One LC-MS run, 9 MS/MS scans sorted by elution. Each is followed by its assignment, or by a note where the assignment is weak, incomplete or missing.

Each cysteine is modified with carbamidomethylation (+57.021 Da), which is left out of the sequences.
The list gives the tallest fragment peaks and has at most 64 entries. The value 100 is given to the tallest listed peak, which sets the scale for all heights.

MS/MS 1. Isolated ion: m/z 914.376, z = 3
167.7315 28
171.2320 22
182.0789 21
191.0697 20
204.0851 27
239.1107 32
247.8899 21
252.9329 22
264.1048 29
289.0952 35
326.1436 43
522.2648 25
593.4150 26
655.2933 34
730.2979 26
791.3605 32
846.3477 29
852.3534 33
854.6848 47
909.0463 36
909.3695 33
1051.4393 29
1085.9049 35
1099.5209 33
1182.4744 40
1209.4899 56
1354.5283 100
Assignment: STHTLDKCGVCQGDGSSCTHVTGNY, probability 90%
Ions assigned: 182.0789 (y(1)); 791.3605 (y(7)); 1182.4744 (y(11)); 1354.5283 (y(13)); 326.1436 (b(3)); 655.2933 (b(6)); 1099.5209 (b(10)); 852.3534 (b(16)^2); 522.2648 (b(5)-H2O)

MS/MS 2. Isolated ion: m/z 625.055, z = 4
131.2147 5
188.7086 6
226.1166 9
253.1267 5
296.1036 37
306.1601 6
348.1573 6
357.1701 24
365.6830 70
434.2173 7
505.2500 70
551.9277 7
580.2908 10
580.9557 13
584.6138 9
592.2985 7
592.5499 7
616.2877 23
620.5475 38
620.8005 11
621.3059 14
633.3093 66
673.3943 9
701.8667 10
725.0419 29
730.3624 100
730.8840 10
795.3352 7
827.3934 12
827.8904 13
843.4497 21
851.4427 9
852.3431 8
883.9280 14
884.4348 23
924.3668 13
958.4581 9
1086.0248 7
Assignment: LTQGNPTGSSPAAQGFPRPAGGRSW, probability 50%
Ions assigned: 505.2500 (y(4)); 253.1267 (y(4)^2); 633.3093 (y(6)); 730.3624 (y(7)); 365.6830 (y(7)^2); 884.4348 (b(18)^2); 616.2877 (y(6)-NH3); 357.1701 (y(7)-NH3^2); 620.8005 (prec-NH3^4); 226.1166 (internal PAG)

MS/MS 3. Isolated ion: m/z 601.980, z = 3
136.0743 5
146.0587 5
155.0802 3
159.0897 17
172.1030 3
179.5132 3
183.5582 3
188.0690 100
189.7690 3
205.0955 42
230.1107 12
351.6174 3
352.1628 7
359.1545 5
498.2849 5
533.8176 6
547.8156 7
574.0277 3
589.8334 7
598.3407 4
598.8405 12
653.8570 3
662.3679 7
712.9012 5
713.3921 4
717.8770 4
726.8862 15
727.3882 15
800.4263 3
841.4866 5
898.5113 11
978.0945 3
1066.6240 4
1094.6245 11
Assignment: SKVREQLGPVTQEFW, probability 99%
Ions assigned: 205.0955 (y(1)); 352.1628 (y(2)); 841.4866 (b(7)); 898.5113 (b(8)); 498.2849 (b(9)^2); 1094.6245 (b(10)); 547.8156 (b(10)^2); 598.3407 (b(11)^2); 662.3679 (b(12)^2); 726.8862 (b(13)^2); 800.4263 (b(14)^2); 589.8334 (b(11)-NH3^2); 653.8570 (b(12)-NH3^2); 717.8770 (b(13)-H2O^2); 1066.6240 (a(10)); 155.0802 (internal GP); 230.1107 (internal TQ); 359.1545 (internal TQE); 159.0897 (immonium W); 727.3882 (b(13)^2 isotope)

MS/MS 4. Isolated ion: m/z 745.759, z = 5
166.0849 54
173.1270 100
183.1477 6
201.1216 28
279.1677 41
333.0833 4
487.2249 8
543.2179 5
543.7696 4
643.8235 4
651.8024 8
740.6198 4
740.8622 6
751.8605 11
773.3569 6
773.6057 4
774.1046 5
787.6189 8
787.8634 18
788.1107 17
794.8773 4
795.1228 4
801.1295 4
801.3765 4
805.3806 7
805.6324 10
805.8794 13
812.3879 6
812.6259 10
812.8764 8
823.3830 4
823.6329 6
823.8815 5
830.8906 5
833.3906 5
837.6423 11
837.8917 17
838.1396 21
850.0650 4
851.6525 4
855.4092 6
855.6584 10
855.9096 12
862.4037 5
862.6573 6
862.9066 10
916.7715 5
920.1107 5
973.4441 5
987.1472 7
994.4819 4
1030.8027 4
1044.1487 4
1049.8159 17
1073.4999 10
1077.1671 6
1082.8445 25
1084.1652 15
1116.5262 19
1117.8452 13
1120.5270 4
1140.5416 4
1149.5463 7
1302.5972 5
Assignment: TVPARDGTSCKLTDLRGVCVSGKCEPIGCDGVLF, probability 60%
Ions assigned: 166.0849 (y(1)); 279.1677 (y(2)); 201.1216 (b(2)); 643.8235 (b(12)^2); 751.8605 (b(14)^2); 916.7715 (b(25)^3); 1149.5463 (b(32)^3); 862.4037 (y(8)-H2O); 173.1270 (a(2)); 333.0833 (internal GCD); 543.2179 (internal PIGCD)

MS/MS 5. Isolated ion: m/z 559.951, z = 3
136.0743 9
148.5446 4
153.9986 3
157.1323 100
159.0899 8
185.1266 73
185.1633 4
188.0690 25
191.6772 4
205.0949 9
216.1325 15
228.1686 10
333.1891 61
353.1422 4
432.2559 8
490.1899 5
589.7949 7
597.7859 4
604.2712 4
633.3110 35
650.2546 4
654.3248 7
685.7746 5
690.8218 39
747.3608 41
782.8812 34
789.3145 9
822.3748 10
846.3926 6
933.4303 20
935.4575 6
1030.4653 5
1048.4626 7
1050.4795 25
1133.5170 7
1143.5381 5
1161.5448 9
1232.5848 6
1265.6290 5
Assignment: IAIDSKDLCETVKW, probability 99%
Ions assigned: 205.0949 (y(1)); 333.1891 (y(2)); 432.2559 (y(3)); 822.3748 (y(6)); 935.4575 (y(7)); 1050.4795 (y(8)); 589.7949 (y(9)^2); 633.3110 (y(10)^2); 690.8218 (y(11)^2); 747.3608 (y(12)^2); 782.8812 (y(13)^2); 185.1266 (b(2)); 1161.5448 (y(9)-NH3); 157.1323 (a(2)); 216.1325 (internal SK); 228.1686 (internal VK); 490.1899 (internal CETV); 159.0899 (immonium W)

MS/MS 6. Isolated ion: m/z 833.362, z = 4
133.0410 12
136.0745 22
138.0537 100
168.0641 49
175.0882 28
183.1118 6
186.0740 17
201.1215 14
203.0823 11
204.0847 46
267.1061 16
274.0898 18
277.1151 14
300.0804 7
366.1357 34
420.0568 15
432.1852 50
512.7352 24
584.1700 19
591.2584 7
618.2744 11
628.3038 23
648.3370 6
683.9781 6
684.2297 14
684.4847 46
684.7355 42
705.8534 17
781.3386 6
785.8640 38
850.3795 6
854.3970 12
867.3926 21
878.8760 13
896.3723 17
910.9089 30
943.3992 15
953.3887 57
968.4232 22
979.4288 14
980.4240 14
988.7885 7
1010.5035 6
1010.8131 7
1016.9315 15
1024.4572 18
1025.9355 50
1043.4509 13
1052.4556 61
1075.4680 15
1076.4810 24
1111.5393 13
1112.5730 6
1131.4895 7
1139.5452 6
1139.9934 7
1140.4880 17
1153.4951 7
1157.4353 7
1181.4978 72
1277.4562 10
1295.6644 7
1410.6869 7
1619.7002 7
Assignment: AMCVRYDGVEVDDSYCDALTRPEPVHEF, probability 99%
Ions assigned: 432.1852 (y(3)); 628.3038 (y(5)); 854.3970 (y(7)); 1010.5035 (y(8)); 1111.5393 (y(9)); 1295.6644 (y(11)); 648.3370 (y(11)^2); 1410.6869 (y(12)); 705.8534 (y(12)^2); 785.8640 (y(13)^2); 867.3926 (y(14)^2); 910.9089 (y(15)^2); 968.4232 (y(16)^2); 1025.9355 (y(17)^2); 1075.4680 (y(18)^2); 1139.9934 (y(19)^2); 1043.4509 (y(26)^3); 203.0823 (b(2)); 618.2744 (b(5)); 781.3386 (b(6)); 896.3723 (b(7)); 953.3887 (b(8)); 1052.4556 (b(9)); 1181.4978 (b(10)); 591.2584 (b(10)^2); 277.1151 (y(2)-H2O); 1016.9315 (y(17)-H2O^2); 1131.4895 (y(19)-NH3^2); 175.0882 (a(2)); 1024.4572 (a(9)); 267.1061 (internal HE); 133.0410 (immonium C(cam)); 136.0745 (immonium Y); 1140.4880 (y(19)^2 isotope)

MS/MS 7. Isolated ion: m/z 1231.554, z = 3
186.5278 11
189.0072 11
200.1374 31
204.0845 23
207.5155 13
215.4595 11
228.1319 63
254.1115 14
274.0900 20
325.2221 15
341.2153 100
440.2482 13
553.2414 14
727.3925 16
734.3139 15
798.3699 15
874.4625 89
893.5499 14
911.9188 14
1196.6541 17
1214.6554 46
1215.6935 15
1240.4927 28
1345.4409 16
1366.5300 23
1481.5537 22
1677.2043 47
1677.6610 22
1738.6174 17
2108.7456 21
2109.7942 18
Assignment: NLLPVKDLSSFPSSVNQQEEDNEDCISHDNVY, probability 60%
Ions assigned: 734.3139 (y(6)); 1738.6174 (y(14)); 228.1319 (b(2)); 341.2153 (b(3)); 893.5499 (b(8)); 1214.6554 (b(11)); 1196.6541 (b(11)-H2O); 200.1374 (a(2)); 325.2221 (internal PVK); 440.2482 (internal PVKD)

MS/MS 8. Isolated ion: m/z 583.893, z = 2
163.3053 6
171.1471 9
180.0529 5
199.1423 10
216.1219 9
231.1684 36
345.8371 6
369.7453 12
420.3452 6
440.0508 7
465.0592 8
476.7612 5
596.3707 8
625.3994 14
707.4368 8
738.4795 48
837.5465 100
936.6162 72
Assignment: KLLGNVLVVVL, probability 90%
Ions assigned: 231.1684 (y(2)); 625.3994 (b(6)); 738.4795 (b(7)); 369.7453 (b(7)^2); 837.5465 (b(8)); 936.6162 (b(9)); 171.1471 (internal VV-CO); 199.1423 (internal VV)

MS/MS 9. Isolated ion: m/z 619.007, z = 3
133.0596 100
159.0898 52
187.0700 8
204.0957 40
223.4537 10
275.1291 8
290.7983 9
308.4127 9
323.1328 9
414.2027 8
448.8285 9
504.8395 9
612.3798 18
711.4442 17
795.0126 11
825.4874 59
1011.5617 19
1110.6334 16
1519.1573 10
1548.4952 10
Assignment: ARVTALVNWVQQTLAAN, probability 90%
Ions assigned: 133.0596 (y(1)); 204.0957 (y(2)); 275.1291 (y(3)); 612.3798 (b(6)); 711.4442 (b(7)); 825.4874 (b(8)); 1011.5617 (b(9)); 1110.6334 (b(10)); 187.0700 (y(2)-NH3); 159.0898 (immonium W)

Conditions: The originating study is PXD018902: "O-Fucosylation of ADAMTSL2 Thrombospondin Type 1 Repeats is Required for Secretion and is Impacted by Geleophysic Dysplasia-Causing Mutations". Organism of origin: Mus musculus. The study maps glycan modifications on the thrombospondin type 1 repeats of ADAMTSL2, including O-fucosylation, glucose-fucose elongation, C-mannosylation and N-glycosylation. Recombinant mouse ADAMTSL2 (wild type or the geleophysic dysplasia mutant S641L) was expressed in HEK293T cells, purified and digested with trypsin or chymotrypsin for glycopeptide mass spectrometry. Sample conditions: strain: HEK293T (expression host); material: purified recombinant ADAMTSL2-Myc-6xHis protein. Cleaved with chymotrypsin. Fragmentation: HCD; instrument: Q Exactive.